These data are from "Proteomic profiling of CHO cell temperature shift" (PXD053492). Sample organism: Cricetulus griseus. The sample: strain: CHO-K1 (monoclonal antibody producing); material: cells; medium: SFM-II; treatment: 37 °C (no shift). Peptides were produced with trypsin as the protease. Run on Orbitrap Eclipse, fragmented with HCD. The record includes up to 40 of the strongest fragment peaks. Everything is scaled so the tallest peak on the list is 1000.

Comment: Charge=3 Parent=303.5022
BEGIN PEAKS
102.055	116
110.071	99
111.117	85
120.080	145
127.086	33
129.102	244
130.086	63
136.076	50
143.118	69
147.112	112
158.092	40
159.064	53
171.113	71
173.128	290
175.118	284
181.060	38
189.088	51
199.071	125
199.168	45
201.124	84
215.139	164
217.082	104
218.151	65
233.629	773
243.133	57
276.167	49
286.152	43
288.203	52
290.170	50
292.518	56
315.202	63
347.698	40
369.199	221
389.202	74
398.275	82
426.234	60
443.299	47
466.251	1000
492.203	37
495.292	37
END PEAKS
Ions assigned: y(1) 175.118, y(3) 369.199, y(4) 466.251, y(4)²⁺ 233.629, y(5)²⁺ 290.170, b(2) 243.133, y(1)-NH3 158.092, y(7)-H2O²⁺ 389.202, a(2) 215.139, internal SL-CO 173.128, internal ES-CO 189.088, internal ES-H2O 199.071, internal SL 201.124, internal ES 217.082, E immonium 102.055, H immonium 110.071
Proposed sequence: IESLPGHR (prob. 99%)
Modified residues: none | Formula: C39H65N13O12 | Theoretical neutral mass: 907.4876 Da | Precursor error: -3.1 ppm | Intensity explained: 68% | Measured neutral mass: 907.485 Da | Order not shown by the fragments: I1-E2, G6-H7